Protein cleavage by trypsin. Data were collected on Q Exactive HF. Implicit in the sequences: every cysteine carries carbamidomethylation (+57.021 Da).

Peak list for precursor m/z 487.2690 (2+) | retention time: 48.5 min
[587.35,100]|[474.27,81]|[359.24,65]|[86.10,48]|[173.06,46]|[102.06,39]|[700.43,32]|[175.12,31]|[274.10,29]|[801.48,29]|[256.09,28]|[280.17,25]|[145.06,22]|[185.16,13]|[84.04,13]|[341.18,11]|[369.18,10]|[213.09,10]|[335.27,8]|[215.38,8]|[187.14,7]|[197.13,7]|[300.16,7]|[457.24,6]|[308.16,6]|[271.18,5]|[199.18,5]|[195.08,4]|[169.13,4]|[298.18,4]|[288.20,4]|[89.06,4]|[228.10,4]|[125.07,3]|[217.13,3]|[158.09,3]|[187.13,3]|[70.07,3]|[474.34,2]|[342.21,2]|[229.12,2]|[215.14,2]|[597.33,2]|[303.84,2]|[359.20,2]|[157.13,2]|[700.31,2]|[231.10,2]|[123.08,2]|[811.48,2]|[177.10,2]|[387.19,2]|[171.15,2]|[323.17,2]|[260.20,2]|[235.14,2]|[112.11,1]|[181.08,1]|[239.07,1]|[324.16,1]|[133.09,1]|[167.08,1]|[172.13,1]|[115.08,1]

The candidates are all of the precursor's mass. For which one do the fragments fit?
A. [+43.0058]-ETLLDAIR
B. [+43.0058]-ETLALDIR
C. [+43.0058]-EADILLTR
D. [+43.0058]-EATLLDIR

[+43.0058]-ETLLDAIR, choice A. Matched b and y ions stand at 10 for A, 8 for B, 3 for C and 4 for D.

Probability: 90%
Annotated peaks: 84.04 imm E-H2O, 86.10 imm L/I, 102.06 imm E, 145.06 a1, 158.09 y1-NH3, 173.06 b1, 175.12 y1, 187.14 int. TL-CO, 197.13 int. TL-H2O, 215.14 int. TL, 229.12 int. LD, 256.09 b2-H2O, 271.18 y2-NH3, 274.10 b2, 288.20 y2, 300.16 int. LDA, 342.21 y3-NH3, 359.20 a3, 359.24 y3, 369.18 b3-H2O, 387.19 b3, 457.24 y4-NH3, 474.27 y4, 587.35 y5, 700.43 y6, 801.48 y7